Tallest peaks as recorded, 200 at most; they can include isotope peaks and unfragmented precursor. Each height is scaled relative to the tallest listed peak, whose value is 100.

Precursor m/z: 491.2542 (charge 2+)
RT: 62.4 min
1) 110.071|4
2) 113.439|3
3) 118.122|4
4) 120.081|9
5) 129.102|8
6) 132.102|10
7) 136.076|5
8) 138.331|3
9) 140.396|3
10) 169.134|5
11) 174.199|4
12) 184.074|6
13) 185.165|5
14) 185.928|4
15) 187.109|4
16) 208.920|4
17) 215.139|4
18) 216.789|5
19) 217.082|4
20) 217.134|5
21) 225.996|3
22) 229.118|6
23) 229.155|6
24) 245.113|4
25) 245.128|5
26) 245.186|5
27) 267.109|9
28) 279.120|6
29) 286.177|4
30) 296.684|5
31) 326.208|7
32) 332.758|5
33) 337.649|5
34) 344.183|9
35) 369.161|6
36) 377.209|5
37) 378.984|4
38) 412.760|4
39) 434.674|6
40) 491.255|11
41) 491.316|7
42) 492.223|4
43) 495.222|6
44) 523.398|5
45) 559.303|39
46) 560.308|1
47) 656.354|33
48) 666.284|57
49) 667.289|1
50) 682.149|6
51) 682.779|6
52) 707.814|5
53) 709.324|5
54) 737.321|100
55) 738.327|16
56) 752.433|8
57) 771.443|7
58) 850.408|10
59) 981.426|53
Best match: HEIDGNALL
Confidence in the match: 95%
Competing matches: none found
Chemical formula: C42H68N12O15 | Theoretical neutral mass: 980.4927 Da | Precursor mass error: +1.2 ppm | Share of listed intensity explained: 41% | Protein's organism: Homo sapiens
Fragment ions:
110.071 imm(H)
132.102 y1
245.186 y2
267.109 b2
369.161 b7 2+
491.255 parent 2+
495.222 b4
666.284 b6
667.289 b6 13C
709.324 a7
737.321 b7
738.327 b7 13C
850.408 b8

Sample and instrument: Taxonomy: Homo sapiens. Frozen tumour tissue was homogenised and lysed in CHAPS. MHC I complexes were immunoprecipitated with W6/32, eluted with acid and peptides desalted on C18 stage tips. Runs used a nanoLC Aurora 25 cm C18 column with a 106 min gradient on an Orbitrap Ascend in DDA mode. Sample conditions: material: primary tumor tissue (colon); clinical group: colorectal adenocarcinoma; extract: HLA class I peptides (W6/32 immunoprecipitation). The peptides went into the measurement without being digested by a protease. Instrument: Orbitrap Ascend.